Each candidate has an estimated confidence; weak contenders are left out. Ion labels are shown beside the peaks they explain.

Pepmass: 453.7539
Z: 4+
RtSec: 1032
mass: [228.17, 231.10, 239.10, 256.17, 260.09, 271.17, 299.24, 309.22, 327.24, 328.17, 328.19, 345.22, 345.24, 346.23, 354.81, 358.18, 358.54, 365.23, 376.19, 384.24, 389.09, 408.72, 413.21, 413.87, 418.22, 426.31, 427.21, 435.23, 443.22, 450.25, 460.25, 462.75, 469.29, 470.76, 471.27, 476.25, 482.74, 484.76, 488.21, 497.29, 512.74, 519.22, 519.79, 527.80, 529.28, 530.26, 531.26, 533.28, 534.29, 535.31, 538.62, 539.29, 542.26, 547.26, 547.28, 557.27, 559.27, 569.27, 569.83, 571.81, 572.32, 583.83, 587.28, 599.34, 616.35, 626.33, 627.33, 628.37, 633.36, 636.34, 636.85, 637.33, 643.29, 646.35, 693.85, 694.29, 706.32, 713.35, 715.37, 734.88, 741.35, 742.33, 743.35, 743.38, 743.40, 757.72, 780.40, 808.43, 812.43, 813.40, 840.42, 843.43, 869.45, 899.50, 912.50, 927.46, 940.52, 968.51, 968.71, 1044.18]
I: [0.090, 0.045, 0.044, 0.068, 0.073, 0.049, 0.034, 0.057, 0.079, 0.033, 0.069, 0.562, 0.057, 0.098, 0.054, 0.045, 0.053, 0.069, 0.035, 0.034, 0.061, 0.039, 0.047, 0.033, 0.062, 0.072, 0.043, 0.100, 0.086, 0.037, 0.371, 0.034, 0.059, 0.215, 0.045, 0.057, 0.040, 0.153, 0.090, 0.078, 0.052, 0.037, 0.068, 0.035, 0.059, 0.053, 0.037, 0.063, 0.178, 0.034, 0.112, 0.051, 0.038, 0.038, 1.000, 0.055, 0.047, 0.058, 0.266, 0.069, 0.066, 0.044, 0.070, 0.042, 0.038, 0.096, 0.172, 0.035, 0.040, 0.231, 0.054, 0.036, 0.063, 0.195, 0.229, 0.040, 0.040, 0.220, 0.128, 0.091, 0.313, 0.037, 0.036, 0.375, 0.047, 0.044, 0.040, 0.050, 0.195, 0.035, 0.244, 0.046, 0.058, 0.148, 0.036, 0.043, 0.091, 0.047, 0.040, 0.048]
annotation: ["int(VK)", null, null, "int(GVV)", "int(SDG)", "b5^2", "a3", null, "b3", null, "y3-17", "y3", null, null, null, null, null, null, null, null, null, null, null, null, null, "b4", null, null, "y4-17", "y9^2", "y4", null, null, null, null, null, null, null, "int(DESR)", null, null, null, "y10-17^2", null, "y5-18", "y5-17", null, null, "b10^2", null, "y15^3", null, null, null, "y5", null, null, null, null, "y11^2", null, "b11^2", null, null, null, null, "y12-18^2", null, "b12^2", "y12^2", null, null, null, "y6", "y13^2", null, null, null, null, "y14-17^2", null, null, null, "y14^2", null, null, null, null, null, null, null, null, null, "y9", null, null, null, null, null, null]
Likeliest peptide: VVKVDESRPGVVSDGLR, probability 99%
Modified residues: none | Formula: C77H134N24O26 | Monoisotopic mass: 1810.9901 Da | Matched intensity: 49% | Backbone bonds with an ion: 11 of 16 | Protein match: Late embryogenesis abundant protein At3g53040 (LOC101492177, A0A1S3E2A8) | Protein positions: 273-289 | Taxon: Cicer arietinum | Specificity: one end was not made by the enzyme

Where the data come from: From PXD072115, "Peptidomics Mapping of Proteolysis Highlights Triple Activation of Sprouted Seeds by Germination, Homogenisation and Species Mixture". These spectra were measured on timsTOF Pro.